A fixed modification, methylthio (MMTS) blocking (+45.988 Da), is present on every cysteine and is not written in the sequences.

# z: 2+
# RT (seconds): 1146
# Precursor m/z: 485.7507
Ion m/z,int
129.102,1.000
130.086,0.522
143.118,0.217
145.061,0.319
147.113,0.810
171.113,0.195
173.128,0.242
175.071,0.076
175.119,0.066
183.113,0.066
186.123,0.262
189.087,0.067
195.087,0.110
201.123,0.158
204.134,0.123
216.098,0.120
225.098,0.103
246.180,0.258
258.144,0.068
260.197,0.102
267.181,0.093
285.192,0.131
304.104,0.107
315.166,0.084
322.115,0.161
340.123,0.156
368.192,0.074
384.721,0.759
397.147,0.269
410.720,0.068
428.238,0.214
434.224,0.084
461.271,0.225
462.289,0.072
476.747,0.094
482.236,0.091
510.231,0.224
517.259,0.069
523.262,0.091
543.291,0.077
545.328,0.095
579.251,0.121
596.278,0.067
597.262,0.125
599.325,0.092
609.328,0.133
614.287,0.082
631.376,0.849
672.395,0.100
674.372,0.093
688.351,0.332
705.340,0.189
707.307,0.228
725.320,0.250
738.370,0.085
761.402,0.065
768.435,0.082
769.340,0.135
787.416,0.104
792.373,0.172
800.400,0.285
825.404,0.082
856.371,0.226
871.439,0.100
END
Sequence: DSHGISQVK
Chance of being right: 99%
Next best: nothing close
PTMs: none
Theoretical neutral mass: 969.4880 Da
Precursor mass error: -1.1 ppm
Stretches of unproven order: none
Assignments: y1-H2O at 129.102, y1-NH3 at 130.086, int(GI-CO) at 143.118, y1 at 147.113, int(GI) at 171.113, int(IS-CO) at 173.128, a2 at 175.071, int(IS-H2O) at 183.113, int(HG) at 195.087, int(IS) at 201.123, int(SQ) at 216.098, int(SH) at 225.098, y2 at 246.180, int(GIS) at 258.144, int(SQV) at 315.166, b3-H2O at 322.115, b3 at 340.123, y7 2+ at 384.721, b4 at 397.147, y8 2+ at 428.238, y4 at 461.271, precursor-H2O 2+ at 476.747, a5 at 482.236, b5 at 510.231, b6-H2O at 579.251, b6 at 597.262, y6 at 631.376, b7-H2O at 707.307, b7 at 725.320, y7 at 768.435
Probably mixed in: SGSEM(ox)TTLK, charge 2, m/z 485.23; its peaks: b2 at 145.061, y2 at 260.197, y4 at 462.289, y5 at 609.328, y6 at 738.370, y7 at 825.404

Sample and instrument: The sample derives from Marchantia polymorpha. The sample was digested using trypsin. For these measurements the instrument was Orbitrap Exploris 480 and fragmentation was done by HCD.